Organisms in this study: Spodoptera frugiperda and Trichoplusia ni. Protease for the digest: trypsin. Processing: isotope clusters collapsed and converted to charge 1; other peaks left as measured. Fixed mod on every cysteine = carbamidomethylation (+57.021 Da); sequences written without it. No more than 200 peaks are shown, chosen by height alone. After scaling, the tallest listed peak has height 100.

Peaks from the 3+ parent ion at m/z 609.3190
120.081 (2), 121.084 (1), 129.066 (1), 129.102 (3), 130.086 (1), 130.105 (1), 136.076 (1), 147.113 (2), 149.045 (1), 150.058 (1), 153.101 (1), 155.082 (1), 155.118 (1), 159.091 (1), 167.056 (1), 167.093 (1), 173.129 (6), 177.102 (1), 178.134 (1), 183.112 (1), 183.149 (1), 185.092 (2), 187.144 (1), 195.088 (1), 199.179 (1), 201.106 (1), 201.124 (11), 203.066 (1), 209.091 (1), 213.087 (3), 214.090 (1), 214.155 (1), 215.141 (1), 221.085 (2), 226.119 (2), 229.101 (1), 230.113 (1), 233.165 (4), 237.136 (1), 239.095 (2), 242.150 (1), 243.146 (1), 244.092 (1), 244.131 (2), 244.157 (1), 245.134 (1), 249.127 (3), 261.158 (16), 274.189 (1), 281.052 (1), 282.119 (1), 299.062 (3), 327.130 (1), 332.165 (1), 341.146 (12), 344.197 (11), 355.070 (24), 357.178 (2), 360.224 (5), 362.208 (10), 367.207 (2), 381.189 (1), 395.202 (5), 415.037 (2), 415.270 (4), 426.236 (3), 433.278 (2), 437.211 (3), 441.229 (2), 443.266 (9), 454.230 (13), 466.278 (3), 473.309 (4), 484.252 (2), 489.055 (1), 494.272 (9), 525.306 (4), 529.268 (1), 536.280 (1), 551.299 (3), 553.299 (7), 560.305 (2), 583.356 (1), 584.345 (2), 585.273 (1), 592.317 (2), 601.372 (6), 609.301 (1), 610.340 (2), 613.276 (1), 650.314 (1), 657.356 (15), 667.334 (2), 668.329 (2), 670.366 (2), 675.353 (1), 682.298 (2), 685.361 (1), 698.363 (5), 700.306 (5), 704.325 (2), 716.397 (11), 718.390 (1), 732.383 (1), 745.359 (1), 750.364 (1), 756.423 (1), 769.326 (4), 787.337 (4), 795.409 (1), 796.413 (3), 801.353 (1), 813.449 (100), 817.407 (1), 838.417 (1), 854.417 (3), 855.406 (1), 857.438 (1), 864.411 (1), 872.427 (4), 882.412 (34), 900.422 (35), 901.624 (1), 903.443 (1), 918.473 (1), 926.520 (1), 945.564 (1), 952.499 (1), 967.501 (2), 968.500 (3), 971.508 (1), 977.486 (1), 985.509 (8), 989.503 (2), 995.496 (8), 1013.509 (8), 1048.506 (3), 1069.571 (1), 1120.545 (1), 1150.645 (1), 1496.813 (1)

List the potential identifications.
LSGHVGFDSLPDQLVNK
Assignment confidence: very strong

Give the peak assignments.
{"147.113": "y1", "261.158": "y2", "360.224": "y3", "473.309": "y4", "601.372": "y5", "716.397": "y6", "813.449": "y7", "201.124": "b2", "395.202": "b4", "494.272": "b5", "551.299": "b6", "698.363": "b7", "900.422": "b9", "1013.509": "b10", "129.102": "y1-H2O", "130.086": "y1-NH3", "243.146": "y2-H2O", "244.131": "y2-NH3", "584.345": "y5-NH3", "796.413": "y7-NH3", "183.112": "b2-H2O", "882.412": "b9-H2O", "995.496": "b10-H2O", "668.329": "b13-H2O^2", "173.129": "a2", "367.207": "a4", "466.278": "a5", "670.366": "a7", "872.427": "a9", "985.509": "a10", "167.093": "int GH-CO", "185.092": "int PD-CO", "195.088": "int GH", "203.066": "int DS", "213.087": "int PD", "214.155": "int QL-CO", "237.136": "int HV", "242.150": "int QL", "244.092": "int DQ", "282.119": "int SGH", "341.146": "int PDQ", "357.178": "int DQL", "381.189": "int SGHV", "454.230": "int LPDQ", "553.299": "int PDQLV", "120.081": "immonium F", "121.084": "immonium F isotope", "130.105": "y1-H2O isotope", "214.090": "int PD isotope", "245.134": "y2-NH3 isotope"}

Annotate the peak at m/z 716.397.
The signal at m/z 716.397 is annotated y6: the last 6 residues (DQLVNK), charge 1+.

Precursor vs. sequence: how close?
The expected m/z is 609.3196, making the error -1.0 ppm.

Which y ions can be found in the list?
y1, y2, y3, y4, y5, y6 and y7.

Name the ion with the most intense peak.
The m/z 813.449 peak is y7, meaning the last 7 residues (PDQLVNK), charge 1+.